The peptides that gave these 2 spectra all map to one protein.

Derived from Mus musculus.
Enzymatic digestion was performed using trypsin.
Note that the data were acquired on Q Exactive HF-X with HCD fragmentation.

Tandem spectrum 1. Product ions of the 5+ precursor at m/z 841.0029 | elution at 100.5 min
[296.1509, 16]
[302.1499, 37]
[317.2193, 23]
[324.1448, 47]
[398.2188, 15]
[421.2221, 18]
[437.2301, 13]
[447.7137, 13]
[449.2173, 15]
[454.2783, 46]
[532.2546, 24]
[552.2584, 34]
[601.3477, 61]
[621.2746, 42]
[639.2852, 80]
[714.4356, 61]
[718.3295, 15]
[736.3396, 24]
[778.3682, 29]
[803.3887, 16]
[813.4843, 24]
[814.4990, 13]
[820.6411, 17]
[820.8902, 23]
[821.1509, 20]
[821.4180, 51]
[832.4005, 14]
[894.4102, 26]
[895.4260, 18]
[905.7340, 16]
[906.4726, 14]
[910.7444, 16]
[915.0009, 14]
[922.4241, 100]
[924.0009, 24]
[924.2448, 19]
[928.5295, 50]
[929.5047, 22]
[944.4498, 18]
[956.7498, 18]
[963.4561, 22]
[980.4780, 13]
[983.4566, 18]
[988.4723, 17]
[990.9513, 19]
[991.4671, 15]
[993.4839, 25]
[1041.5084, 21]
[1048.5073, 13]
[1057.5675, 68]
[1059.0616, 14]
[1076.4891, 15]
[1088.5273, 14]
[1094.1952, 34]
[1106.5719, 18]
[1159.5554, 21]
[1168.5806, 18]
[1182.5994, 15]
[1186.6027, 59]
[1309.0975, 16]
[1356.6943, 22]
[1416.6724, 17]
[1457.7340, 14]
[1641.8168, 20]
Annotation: {"y3": 317.2193, "y4": 454.2783, "y5": 601.3477, "y6": 714.4356, "y7": 813.4843, "y8": 928.5295, "y9": 1057.5675, "y10": 1186.6027, "y12": 1356.6943, "y15": 1641.8168, "y15 2+": 821.4180, "y24 2+": 1309.0975, "y26 3+": 944.4498, "y27 3+": 993.4839, "b2": 324.1448, "b3": 437.2301, "b4": 552.2584, "b5": 639.2852, "b6": 736.3396, "b7": 922.4241, "b9": 1076.4891, "b17 2+": 991.4671, "y10-H2O": 1168.5806, "y18-NH3 2+": 980.4780, "b5-H2O": 621.2746, "b6-H2O": 718.3295, "a2": 296.1509, "int. PGF": 302.1499, "int. LFH": 398.2188, "int. PGFF": 449.2173}
Best match: HWLDSPWPGFFTLDGQPRSMTCPSTGLEEDVLFHIGK
Estimated confidence: 0.99
Next best: none close

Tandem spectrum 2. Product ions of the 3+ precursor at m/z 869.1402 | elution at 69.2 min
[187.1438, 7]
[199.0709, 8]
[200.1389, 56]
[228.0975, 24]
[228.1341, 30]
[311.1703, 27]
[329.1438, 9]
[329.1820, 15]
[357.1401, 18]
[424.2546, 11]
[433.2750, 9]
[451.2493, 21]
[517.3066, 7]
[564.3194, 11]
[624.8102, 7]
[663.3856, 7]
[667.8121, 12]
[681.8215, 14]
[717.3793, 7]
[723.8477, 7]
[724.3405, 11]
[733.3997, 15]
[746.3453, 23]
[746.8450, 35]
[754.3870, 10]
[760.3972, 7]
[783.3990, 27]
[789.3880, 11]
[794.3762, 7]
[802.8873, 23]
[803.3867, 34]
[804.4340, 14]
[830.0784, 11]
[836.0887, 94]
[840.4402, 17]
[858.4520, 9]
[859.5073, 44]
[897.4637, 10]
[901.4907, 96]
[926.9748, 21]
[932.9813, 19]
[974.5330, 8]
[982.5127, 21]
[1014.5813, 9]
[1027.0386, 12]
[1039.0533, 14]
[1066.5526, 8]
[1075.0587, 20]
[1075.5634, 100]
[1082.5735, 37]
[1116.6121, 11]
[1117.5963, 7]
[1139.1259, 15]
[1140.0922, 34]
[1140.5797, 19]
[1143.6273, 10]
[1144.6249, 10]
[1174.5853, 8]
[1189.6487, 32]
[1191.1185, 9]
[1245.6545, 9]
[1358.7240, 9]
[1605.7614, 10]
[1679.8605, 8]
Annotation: {"y4": 433.2750, "y5": 564.3194, "y6": 663.3856, "y8": 859.5073, "y9": 974.5330, "y11": 1116.6121, "y12": 1245.6545, "y13": 1358.7240, "y16": 1679.8605, "y16 2+": 840.4402, "y17 2+": 897.4637, "y18 2+": 932.9813, "y19 2+": 982.5127, "y20 2+": 1039.0533, "y21 2+": 1082.5735, "y22 2+": 1139.1259, "y23 2+": 1189.6487, "b2": 228.1341, "b3": 329.1820, "y15-NH3 2+": 783.3990, "b3-H2O": 311.1703, "b4-H2O": 424.2546, "a2": 200.1389}
Best match: NITLSLVANPSHLEAADPVVMGKTK
Estimated confidence: 0.99
Next best: none close

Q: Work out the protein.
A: 2-oxoglutarate dehydrogenase complex component E1 (Ogdh, Q60597).

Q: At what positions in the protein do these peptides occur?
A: NITLSLVANPSHLEAADPVVMGKTK (365-389), HWLDSPWPGFFTLDGQPRSMTCPSTGLEEDVLFHIGK (583-619).

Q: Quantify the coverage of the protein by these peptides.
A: They account for 62 of the protein's 1023 residues (6%).